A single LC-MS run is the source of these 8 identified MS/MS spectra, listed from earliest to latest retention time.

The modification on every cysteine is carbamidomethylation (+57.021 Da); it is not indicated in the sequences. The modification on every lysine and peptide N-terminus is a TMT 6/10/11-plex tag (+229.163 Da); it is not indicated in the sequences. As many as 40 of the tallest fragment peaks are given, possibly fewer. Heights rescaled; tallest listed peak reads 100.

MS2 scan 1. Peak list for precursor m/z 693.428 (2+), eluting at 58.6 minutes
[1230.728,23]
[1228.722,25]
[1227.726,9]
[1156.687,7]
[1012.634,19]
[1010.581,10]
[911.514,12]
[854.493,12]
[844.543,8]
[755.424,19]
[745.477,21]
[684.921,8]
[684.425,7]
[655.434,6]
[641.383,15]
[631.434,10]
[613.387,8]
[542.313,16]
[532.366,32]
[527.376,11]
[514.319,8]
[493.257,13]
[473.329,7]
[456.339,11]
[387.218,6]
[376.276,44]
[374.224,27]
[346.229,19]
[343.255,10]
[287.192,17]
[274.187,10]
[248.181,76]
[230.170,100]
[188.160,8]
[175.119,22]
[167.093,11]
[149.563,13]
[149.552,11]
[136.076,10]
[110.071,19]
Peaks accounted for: 376.276 = y1 +K, 532.366 = y3 +GV, 631.434 = y4 +V, 745.477 = y5 +N, 844.543 = y6 +V, 1012.634 = y8 +PA, 287.192 = b1 +G, 374.224 = b2 +S, 542.313 = b4 +PA, 641.383 = b5 +V, 755.424 = b6 +N, 854.493 = b7 +V, 911.514 = b8 +G, 1010.581 = b9 +V, 346.229 = a2, 514.319 = a4, 613.387 = a5, 684.425 = precursor-H2O^2, 684.921 = precursor-NH3^2, 230.170 = whole tag
Proposed peptide: GSPAVNVGVK, 99%

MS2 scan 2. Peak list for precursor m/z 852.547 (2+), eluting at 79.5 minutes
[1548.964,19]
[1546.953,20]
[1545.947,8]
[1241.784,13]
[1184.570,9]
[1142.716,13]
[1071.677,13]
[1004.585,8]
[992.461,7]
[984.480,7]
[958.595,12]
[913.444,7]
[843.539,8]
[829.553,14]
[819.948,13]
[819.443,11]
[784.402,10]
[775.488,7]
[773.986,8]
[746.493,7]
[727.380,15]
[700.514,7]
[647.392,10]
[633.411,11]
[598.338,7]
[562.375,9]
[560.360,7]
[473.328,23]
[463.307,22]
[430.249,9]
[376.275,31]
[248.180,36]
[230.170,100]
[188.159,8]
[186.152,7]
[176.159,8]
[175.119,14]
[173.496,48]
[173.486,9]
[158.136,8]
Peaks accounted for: 376.275 = y1 +K, 463.307 = y2 +S, 562.375 = y3 +V, 633.411 = y4 +A, 746.493 = y5 +L, 1004.585 = y7 +EE, 700.514 = b2 +LK, 829.553 = b3 +E, 958.595 = b4 +E, 1071.677 = b5 +L, 1142.716 = b6 +A, 1241.784 = b7 +V, 843.539 = precursor-H2O^2, 230.170 = whole tag
Proposed peptide: LKEELAVSK, 99%

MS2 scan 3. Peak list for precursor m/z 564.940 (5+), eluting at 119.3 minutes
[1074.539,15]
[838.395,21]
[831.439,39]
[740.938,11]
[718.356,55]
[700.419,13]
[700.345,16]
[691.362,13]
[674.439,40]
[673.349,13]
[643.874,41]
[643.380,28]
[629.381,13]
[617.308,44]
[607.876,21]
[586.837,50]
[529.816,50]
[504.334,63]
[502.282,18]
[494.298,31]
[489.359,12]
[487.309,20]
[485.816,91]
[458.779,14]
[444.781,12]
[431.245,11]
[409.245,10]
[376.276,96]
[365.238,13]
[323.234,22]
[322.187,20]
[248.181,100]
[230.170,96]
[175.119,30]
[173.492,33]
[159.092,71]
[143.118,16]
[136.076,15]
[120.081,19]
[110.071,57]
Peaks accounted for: 175.119 = y1 +R, 607.876 = y8^2, 529.816 = b5^2, 586.837 = b6^2 +N, 643.380 = b7^2 +L, 322.187 = int. LHA, 110.071 = immonium H, 120.081 = immonium F, 230.170 = whole tag
Proposed peptide: KLNEDNLLHAPEFVIKPR, 90%
Further peaks fit a co-eluting peptide: NSADTLWGIQK [z=3] - 376.276 = y1, 431.245 = b2, 502.282 = b3, 504.334 = y2, 617.308 = b4, 674.439 = y4, 718.356 = b5, 831.439 = b6, 1074.539 = b8

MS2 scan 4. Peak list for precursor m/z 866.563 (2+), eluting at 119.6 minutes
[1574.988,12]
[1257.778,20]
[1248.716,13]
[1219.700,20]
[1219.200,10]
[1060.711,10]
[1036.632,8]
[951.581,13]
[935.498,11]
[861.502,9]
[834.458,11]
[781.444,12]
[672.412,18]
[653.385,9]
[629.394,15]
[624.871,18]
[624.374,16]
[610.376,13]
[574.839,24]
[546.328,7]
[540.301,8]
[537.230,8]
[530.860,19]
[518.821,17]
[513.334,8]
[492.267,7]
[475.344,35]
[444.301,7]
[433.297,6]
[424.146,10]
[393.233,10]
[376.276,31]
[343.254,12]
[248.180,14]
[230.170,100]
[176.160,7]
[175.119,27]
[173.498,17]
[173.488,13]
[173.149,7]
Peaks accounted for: 376.276 = y1 +K, 475.344 = y2 +V, 1060.711 = y5 +KLD, 530.860 = y5^2, 343.254 = b1 +L, 444.301 = b2 +T, 672.412 = b4 +LD, 1257.778 = b7 +KLD, 629.394 = b7^2, 230.170 = whole tag
Proposed peptide: LTLDKLDVK, 99%

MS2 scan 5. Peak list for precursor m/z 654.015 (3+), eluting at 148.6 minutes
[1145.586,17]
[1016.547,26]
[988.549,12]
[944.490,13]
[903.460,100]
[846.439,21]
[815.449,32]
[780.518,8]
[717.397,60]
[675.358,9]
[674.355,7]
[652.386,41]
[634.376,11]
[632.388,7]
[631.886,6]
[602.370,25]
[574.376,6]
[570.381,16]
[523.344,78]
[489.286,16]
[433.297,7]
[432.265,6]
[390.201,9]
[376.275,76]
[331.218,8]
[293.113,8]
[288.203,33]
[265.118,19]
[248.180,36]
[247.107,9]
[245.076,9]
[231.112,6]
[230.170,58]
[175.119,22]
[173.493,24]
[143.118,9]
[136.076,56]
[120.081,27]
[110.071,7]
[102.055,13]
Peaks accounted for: 376.275 = y1 +K, 523.344 = y2 +F, 652.386 = y3 +E, 815.449 = y4 +Y, 944.490 = y5 +E, 331.218 = b1 +T, 432.265 = b2 +T, 489.286 = b3 +G, 602.370 = b4 +L, 717.397 = b5 +D, 846.439 = b6 +E, 903.460 = b7 +G, 1016.547 = b8 +L, 1145.586 = b9 +E, 634.376 = y3-H2O, 574.376 = a4, 988.549 = a8, 245.076 = int. DE, 265.118 = int. EY-CO, 293.113 = int. EY, 102.055 = immonium E, 120.081 = immonium F, 136.076 = immonium Y, 230.170 = whole tag
Proposed peptide: TTGLDEGLEYEFK, 99%

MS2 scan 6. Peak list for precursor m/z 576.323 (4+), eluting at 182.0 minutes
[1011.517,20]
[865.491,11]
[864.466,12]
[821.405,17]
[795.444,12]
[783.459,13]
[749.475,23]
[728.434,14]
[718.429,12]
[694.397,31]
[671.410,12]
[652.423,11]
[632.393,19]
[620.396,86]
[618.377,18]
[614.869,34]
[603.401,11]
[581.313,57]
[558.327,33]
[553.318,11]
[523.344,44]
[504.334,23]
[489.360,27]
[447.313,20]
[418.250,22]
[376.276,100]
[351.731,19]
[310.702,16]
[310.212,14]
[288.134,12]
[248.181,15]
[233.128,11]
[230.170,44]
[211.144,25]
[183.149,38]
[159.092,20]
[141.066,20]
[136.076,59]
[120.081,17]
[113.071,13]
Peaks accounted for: 376.276 = y1 +K, 523.344 = y2 +F, 620.396 = y3 +P, 310.702 = y3^2, 783.459 = y4 +Y, 418.250 = b2 +ST, 581.313 = b3 +Y, 694.397 = b4 +L, 795.444 = b5 +T, 1011.517 = b7 +SE, 864.466 = b6-H2O, 553.318 = a3, 183.149 = int. PI-CO, 211.144 = int. PI, 310.212 = int. PIV, 120.081 = immonium F, 136.076 = immonium Y, 230.170 = whole tag
Proposed peptide: STYLTSEPIVAQYPFK, 99%

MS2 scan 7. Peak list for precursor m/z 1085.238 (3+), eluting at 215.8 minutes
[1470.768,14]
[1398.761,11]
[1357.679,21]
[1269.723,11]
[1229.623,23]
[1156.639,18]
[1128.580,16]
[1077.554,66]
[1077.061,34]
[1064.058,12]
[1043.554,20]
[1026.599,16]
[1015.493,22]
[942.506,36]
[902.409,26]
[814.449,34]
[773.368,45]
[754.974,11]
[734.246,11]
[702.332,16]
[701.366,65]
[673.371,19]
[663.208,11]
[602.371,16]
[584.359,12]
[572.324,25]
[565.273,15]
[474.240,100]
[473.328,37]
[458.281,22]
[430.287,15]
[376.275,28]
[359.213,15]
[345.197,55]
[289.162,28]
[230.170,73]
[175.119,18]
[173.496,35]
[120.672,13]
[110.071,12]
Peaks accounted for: 376.275 = y1 +K, 473.328 = y2 +P, 602.371 = y3 +E, 1026.599 = y7, 359.213 = b1 +E, 474.240 = b2 +D, 584.359 = y3-H2O, 230.170 = whole tag
Proposed peptide: EDPPACYATVFDKFQPLVDEPK, 90%
Further peaks fit a co-eluting peptide: DLNELQTLIEAHFENR [z=2] - 175.119 = y1, 289.162 = y2, 458.281 = b2, 565.273 = y4, 572.324 = b3, 701.366 = b4, 702.332 = y5, 773.368 = y6, 814.449 = b5, 902.409 = y7, 942.506 = b6, 1015.493 = y8, 1043.554 = b7, 1128.580 = y9, 1156.639 = b8, 1229.623 = y10, 1269.723 = b9, 1357.679 = y11, 1398.761 = b10, 1470.768 = y12

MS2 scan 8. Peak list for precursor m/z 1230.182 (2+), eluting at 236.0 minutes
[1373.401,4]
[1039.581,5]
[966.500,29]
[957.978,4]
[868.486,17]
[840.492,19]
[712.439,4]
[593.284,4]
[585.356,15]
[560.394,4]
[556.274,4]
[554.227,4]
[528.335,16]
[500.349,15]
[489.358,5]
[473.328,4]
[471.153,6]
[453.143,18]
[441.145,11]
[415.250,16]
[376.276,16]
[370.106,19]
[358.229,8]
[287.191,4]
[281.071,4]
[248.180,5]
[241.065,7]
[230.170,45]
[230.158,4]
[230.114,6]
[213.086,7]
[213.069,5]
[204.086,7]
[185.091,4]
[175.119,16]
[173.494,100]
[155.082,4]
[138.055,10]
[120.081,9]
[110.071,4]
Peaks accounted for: 175.119 = y1 +R, 712.439 = y6, 1039.581 = y11, 287.191 = b1 +G, 358.229 = b2 +A, 415.250 = b3 +G, 528.335 = b4 +L, 585.356 = b5 +G, 868.486 = b7 +PW, 840.492 = a7, 230.170 = whole tag
Proposed peptide: GAGLGPWPGLVGEGAGAAPDVILR, 90%

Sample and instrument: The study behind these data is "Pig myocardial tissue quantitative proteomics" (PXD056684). The biological source of the sample is Sus scrofa domesticus. Sample details: strain: Large White; material: myocardial tissue. The digesting enzyme was trypsin. Fragmentation: HCD; instrument: Orbitrap Fusion.